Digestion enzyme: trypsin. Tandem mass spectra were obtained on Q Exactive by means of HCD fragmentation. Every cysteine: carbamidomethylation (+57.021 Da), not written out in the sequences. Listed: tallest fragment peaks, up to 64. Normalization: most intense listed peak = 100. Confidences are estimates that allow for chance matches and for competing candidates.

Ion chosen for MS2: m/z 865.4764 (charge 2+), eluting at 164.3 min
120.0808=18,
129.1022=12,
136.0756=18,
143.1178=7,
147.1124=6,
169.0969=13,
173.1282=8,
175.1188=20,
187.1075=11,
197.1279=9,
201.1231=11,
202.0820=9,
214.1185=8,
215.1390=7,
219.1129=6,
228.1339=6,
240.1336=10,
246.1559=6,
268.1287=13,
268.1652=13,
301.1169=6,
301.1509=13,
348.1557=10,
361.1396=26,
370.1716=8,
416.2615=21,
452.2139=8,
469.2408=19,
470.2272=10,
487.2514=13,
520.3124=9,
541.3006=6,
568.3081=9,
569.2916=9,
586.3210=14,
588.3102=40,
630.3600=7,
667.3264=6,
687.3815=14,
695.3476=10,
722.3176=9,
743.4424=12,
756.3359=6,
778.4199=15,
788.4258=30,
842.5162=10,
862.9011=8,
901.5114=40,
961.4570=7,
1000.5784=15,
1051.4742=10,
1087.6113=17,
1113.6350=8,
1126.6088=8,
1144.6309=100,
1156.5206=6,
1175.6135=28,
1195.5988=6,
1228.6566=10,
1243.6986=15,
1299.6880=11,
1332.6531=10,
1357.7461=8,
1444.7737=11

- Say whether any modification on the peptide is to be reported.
  Negative.

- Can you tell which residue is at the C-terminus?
  Arginine (R)

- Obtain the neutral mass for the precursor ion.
  The m/z less the proton mass (1.00728), all multiplied by 2, is 1728.938 Da.

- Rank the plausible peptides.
  VSVSNVGSVLTVGDGIAR 0.99

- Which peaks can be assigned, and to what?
  y12 1144.6309 | y9 901.5114 | y6 588.3102 | y8 788.4258 | y4 416.2615 | y1 175.1188 | b5-H2O 469.2408 | y11 1087.6113 | y10 1000.5784 | y13 1243.6986 | b6 586.3210 | y7 687.3815 | b2-H2O 169.0969 | b5 487.2514 | int. VSN 301.1509 | b3-H2O 268.1652 | b2 187.1075 | int. TV 201.1231 | y15 1444.7737 | b5-NH3 470.2272 | b6-NH3 569.2916 | int. SN 202.0820 | b6-H2O 568.3081 | int. LT-H2O 197.1279 | y14 1357.7461 | int. NV 214.1185 | int. TV-CO 173.1282 | int. LT 215.1390 | y2 246.1559

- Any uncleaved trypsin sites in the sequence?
  No, none.

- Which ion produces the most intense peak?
  The peak at m/z 1144.6309 is y12: the last 12 residues (GSVLTVGDGIAR), charge 1+.

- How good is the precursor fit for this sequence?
  The theoretical m/z is 865.4758, which gives an error of +0.7 ppm.

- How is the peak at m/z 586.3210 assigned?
  The identity of the m/z 586.3210 peak is b6: the first 6 residues (VSVSNV), charge 1+.